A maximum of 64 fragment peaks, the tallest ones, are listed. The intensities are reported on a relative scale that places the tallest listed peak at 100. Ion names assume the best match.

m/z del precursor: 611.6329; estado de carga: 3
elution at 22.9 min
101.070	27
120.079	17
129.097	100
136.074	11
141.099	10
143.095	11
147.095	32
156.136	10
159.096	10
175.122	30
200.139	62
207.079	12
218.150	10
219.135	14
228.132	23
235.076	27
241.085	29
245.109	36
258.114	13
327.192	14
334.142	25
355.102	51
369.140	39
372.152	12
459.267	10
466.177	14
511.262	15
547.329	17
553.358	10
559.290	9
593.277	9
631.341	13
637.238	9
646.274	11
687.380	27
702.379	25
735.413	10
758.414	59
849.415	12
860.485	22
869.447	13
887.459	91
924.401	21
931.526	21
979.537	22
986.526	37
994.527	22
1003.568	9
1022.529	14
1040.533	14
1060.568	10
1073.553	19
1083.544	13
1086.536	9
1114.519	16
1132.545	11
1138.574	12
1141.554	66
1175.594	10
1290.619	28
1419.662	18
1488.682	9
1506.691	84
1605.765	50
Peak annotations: 175.122 y1 +R, 631.341 y5, 860.485 y7 +TK, 931.526 y8 +A, 1060.568 y9 +E, 1175.594 y10 +D, 1290.619 y11 +D, 1419.662 y12 +E, 1506.691 y13 +S, 1605.765 y14 +V, 228.132 b2 +NL, 1488.682 y13-H2O, 200.139 a2
First choice: NLVSEDDEATKEIVDR [confident]
Modifications: none; Formula: C75H125N21O32; Monoisotopic mass: 1831.8800 Da; Precursor mass error: -1.7 ppm; Share of listed intensity explained: 25%; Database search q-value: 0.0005; Order not shown by the fragments: N1-L2, T10-K11, E12-D15
Apparently also in the isolation window: M[Oxidation]SVEADINGLR, 2+, precursor 610.80. Ions: 235.076 b2, 334.142 b3, 459.267 y4, 687.380 y6, 758.414 y7, 887.459 y8, 986.526 y9

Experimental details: The proteins underwent trypsin digestion.